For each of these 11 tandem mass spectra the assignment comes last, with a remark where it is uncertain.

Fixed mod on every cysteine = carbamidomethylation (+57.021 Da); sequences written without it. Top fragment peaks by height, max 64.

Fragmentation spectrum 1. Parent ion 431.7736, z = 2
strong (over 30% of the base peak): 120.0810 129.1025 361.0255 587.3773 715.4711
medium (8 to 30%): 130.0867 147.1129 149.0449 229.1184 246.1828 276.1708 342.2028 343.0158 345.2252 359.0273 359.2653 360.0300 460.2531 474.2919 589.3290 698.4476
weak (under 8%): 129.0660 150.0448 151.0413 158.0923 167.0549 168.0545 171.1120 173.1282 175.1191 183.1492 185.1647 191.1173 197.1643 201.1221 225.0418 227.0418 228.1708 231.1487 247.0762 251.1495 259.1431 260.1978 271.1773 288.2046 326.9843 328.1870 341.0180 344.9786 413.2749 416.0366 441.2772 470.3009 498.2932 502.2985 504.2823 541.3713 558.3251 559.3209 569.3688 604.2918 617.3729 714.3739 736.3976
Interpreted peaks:
120.0810: imm. F
129.1025: y1-H2O
130.0867: y1-NH3
147.1129: y1
228.1708: y2-H2O
246.1828: y2
259.1431: b2-NH3
276.1708: b2
328.1870: int(DLV)
342.2028: int(IDL)
359.2653: y3
470.3009: int(KIDL)
474.2919: y4
504.2823: b4
569.3688: y5-H2O
587.3773: y5
698.4476: y6-NH3
715.4711: y6
Peptide call: FKIDLVK
Conf.: strong
Mods: none
Matched intensity: 54%
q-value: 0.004
Order taken from the database: none

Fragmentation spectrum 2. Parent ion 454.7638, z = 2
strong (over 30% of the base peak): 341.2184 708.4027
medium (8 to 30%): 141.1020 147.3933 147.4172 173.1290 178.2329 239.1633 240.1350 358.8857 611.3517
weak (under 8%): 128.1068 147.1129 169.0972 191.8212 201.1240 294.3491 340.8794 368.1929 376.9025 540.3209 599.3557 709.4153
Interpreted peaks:
141.1020: int(PA-CO)
147.1129: y1
169.0972: int(PA)
173.1290: a2
201.1240: b2
240.1350: int(PAA)
341.2184: y3
368.1929: int(PAAQ)
611.3517: y6
708.4027: y7
Peptide call: VTPAAQPPK
Conf.: strong
Mods: none
Matched intensity: 65%
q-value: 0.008
Order taken from the database: V1-T2, A4-Q6

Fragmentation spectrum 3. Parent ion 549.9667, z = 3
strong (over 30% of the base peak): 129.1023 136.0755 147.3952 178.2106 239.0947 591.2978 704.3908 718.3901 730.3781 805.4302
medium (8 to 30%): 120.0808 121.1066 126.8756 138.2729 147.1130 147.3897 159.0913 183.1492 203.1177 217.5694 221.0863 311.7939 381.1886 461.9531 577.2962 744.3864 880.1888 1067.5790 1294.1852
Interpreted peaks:
129.1023: y1-H2O
147.1130: y1
591.2978: y5
730.3781: b6
805.4302: y7
Peptide call: VMKEELLTLSDLEK
Conf.: strong
Mods: none
Matched intensity: 31%
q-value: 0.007
Order taken from the database: V1-L6, T8-L9, S10-E13

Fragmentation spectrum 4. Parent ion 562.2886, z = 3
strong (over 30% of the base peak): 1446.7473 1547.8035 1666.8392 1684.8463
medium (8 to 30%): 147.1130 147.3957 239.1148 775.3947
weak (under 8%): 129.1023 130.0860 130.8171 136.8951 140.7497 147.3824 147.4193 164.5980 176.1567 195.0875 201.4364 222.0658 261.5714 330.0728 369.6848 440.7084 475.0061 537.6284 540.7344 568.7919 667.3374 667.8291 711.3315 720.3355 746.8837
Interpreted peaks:
129.1023: y1-H2O
130.0860: y1-NH3
147.1130: y1
239.1148: b2
568.7919: b10^2+
667.3374: y12^2+
667.8291: b12-H2O^2+
711.3315: b13-H2O^2+
720.3355: b13^2+
1446.7473: y13
1547.8035: y14
1684.8463: prec
Peptide call: HTLTVRPSEDESSVK
Conf.: strong
Mods: none
Matched intensity: 57%
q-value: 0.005
Order taken from the database: T4-D10, E11-S13

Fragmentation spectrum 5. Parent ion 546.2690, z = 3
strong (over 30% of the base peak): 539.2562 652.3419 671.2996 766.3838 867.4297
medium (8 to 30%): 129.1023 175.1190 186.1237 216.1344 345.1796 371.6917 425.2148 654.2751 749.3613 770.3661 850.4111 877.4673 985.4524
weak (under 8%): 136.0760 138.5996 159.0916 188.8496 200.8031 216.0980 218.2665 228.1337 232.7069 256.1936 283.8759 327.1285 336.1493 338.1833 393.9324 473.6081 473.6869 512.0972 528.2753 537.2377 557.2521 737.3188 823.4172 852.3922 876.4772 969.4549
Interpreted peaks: no ion series assigned
Peptide call: unidentified

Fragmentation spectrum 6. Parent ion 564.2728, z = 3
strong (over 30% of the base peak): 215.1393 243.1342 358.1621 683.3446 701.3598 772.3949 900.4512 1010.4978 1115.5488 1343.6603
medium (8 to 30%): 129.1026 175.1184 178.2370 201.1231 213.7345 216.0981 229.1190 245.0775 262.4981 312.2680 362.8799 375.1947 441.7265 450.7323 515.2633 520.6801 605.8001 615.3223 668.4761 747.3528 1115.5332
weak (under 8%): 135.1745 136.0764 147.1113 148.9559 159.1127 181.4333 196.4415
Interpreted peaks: no ion series assigned
Peptide call: none found

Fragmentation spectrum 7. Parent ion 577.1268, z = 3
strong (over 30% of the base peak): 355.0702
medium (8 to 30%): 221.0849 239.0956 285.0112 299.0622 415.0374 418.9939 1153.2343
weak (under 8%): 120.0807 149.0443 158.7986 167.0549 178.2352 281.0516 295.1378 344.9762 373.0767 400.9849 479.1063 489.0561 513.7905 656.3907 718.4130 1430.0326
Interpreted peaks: no ion series assigned
Peptide call: no reliable match

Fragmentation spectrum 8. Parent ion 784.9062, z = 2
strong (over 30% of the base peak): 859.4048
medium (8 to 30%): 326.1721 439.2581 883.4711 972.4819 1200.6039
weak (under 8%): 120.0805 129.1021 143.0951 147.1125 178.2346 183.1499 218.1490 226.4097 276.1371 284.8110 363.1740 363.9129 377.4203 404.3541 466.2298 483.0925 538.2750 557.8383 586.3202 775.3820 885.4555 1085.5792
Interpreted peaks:
326.1721: int(PID)
439.2581: int(PIDI)
466.2298: b5-H2O
859.4048: y8
972.4819: y9
1085.5792: y10
1200.6039: y11
Peptide call: SAPIDIIPNGSNSQR
Conf.: strong
Mods: none
Matched intensity: 65%
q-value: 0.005
Order taken from the database: S1-I4, P8-R15

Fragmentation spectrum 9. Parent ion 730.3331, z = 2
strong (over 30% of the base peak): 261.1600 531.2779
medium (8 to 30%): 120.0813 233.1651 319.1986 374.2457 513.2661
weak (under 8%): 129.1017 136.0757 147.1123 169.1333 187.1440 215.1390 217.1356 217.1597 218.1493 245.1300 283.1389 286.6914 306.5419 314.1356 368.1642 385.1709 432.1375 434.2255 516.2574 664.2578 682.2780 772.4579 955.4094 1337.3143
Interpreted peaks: no ion series assigned
Peptide call: not identified

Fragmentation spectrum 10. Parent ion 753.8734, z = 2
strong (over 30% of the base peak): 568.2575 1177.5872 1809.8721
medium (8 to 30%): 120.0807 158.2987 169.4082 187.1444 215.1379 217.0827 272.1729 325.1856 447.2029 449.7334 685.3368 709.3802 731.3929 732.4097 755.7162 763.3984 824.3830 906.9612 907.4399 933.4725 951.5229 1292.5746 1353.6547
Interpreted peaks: no ion series assigned
Peptide call: no reliable match

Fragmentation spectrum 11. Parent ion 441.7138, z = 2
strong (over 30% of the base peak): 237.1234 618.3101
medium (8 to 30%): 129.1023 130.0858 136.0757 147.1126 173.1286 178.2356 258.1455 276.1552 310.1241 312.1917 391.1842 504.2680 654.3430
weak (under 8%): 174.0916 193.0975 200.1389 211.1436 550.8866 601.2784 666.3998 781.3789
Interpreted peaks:
129.1023: y1-H2O
130.0858: y1-NH3
136.0757: imm. Y
147.1126: y1
237.1234: a2
258.1455: y2-H2O
276.1552: y2
391.1842: y3
504.2680: y4
601.2784: y5-NH3
618.3101: y5
781.3789: y6
Peptide call: TYNIDEK
Conf.: very strong
Mods: none
Matched intensity: 78%
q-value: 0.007
Order taken from the database: none

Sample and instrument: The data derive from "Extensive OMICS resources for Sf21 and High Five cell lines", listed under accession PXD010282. The study's record names Spodoptera frugiperda and Trichoplusia ni. Enzyme used for proteolysis: trypsin. Multiply charged fragments may be listed at their singly charged m/z, since the data were charge-deconvoluted.